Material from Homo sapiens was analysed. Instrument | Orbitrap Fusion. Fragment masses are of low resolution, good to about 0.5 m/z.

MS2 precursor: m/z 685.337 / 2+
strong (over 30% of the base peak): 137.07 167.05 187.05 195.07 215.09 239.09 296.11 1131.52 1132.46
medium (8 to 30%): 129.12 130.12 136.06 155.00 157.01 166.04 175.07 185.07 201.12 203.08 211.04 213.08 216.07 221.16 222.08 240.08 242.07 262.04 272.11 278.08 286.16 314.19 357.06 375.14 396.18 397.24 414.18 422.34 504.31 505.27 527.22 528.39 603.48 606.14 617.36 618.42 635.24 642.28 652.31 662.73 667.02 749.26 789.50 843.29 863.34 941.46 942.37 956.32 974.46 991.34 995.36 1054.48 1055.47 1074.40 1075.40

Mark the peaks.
{"y1-18": 137.07, "y1": 155.00, "a2": 211.04, "b2-18": 221.16, "b2": 239.09, "b3-18": 278.08, "y2": 286.16, "b3": 296.11, "b4-18": 375.14, "y3-18": 396.18, "y3": 414.18, "y4": 527.22, "y5": 642.28, "y6": 789.50, "b8": 843.29, "b9": 956.32, "y9": 1074.40, "y9 iso1": 1075.40, "y10": 1131.52, "y10 iso1": 1132.46}

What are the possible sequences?
THGPSTFDLQMK(+8) - almost certain, 99%

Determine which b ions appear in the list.
b2, b3, b8 and b9.

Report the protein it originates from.
Zinc finger CCCH domain-containing protein 7B (ZC3H7B, Q9UGR2), residues 683 to 694.

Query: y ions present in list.
y1, y2, y3, y4, y5, y6, y9 and y10.

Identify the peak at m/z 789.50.
Ion y6 is the peak at m/z 789.50: the last 6 residues (FDLQMK), charge 1+.